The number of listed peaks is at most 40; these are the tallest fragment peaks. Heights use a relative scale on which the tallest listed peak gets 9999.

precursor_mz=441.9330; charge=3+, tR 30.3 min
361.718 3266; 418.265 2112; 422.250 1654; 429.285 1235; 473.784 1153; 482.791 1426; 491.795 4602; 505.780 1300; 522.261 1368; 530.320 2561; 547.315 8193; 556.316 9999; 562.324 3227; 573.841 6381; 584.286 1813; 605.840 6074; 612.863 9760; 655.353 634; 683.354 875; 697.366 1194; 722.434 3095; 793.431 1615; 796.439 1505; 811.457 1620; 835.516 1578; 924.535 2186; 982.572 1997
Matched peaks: 556.316 = y9^2, 612.863 = y10^2, 547.315 = y9-H2O^2, 491.795 = y8^2, 361.718 = y6^2, 722.434 = y6, 418.265 = y7^2, 982.572 = y8, 584.286 = int. EFLH[Carbamidomethyl], 422.250 = int. H[Carbamidomethyl]VK, 835.516 = y7, 796.439 = b6, 429.285 = y4
Sequence: VLEFLH[Carbamidomethyl]VKPGK (prob. 0.85); another sequence or form (prob. 0.15)
Chemical formula: C63H102N16O15 | Backbone bonds with an ion: 7 of 10 | Precursor neutral mass: 1322.777 Da

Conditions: Sample source (organism): Arabidopsis thaliana. Experimental condition: strain: Col-0; time: 2.5 weeks growth; medium: soil, 16 hour photoperiod. Proteolysis: trypsin. Note that the instrument was Q Exactive.